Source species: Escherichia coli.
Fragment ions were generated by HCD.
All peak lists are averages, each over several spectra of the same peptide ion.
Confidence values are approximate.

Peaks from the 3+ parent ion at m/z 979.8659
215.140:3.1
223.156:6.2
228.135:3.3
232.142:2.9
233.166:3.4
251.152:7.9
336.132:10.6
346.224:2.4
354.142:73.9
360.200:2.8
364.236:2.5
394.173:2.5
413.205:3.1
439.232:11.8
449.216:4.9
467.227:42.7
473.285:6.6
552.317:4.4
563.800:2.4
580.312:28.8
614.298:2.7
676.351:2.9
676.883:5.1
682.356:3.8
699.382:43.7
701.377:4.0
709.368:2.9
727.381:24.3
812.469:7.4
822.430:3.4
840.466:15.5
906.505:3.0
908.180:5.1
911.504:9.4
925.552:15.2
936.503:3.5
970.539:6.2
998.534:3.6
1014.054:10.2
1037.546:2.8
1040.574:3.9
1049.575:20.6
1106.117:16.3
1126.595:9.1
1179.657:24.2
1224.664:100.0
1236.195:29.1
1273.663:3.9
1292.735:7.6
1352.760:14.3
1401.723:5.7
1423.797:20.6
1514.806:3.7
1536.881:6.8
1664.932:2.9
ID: TDHILFIASGAFQIAKPSDLIPELQGR [99%]
Protein's organism: Escherichia coli
Residues whose order the peaks leave open: T1-H3, G10-A11, P17-S18, P22-E23, G26-R27
Fragment matches:
int. HI-CO	223.16
y2	232.14
int. HI	251.15
b3-H2O	336.13
b3	354.14
y3	360.20
int. HIL	364.24
int. PSDL	413.21
a4	439.23
b4-H2O	449.22
b4	467.23
y4	473.29
a5	552.32
b11++	563.80
b5	580.31
y12++	676.88
y6-NH3	682.36
y6	699.38
b6-H2O	709.37
b6	727.38
y7	812.47
b7	840.47
y16++	906.51
b8	911.50
y8	925.55
y18++	970.54
b9	998.53
y19++	1014.05
b10-H2O	1037.55
y9	1040.57
y20++	1049.58
y21++	1106.12
b11	1126.60
y22++	1179.66
y11	1224.66
y23++	1236.20
b12	1273.66
y24++	1292.74
y12	1352.76
b13	1401.72
y13	1423.80
b14	1514.81
y14	1536.88
y15	1664.93